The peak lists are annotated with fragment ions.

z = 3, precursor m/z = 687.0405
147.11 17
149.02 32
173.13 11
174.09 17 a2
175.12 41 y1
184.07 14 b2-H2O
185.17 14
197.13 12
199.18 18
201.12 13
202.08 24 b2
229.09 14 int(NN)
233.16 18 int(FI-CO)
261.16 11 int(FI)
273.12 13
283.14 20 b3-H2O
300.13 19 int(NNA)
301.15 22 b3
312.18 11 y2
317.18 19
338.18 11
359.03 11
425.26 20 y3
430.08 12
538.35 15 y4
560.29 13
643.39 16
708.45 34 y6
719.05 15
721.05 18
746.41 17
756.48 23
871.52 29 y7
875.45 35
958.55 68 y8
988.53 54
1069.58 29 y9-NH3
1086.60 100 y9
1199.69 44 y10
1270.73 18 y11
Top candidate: NSVFINNAIQSYGLILHR
Assignment confidence: firm, 99%
Other candidates: -
Modifications: none
Molecular formula: C93H147N27O26
Monoisotopic mass: 2058.1011 Da
Mass error: -0.7 ppm
Bond coverage: 12 of 17
Source protein: Protein kinase domain-containing protein (A0A3Q0KTA0)
Location: 94-111
Taxon: Schistosoma mansoni
Measured neutral mass: 2058.100 Da
Stretches of unproven order: N1-S2, F4-N7, G13-L14

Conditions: Material from Schistosoma mansoni was analysed. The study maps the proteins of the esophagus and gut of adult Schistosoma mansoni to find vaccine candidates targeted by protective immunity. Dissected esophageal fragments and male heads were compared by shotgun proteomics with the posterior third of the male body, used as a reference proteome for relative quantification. Recorded for this sample: material: male head; time: adult, 45 days after mouse infection; sex: male. Digestion enzyme: trypsin.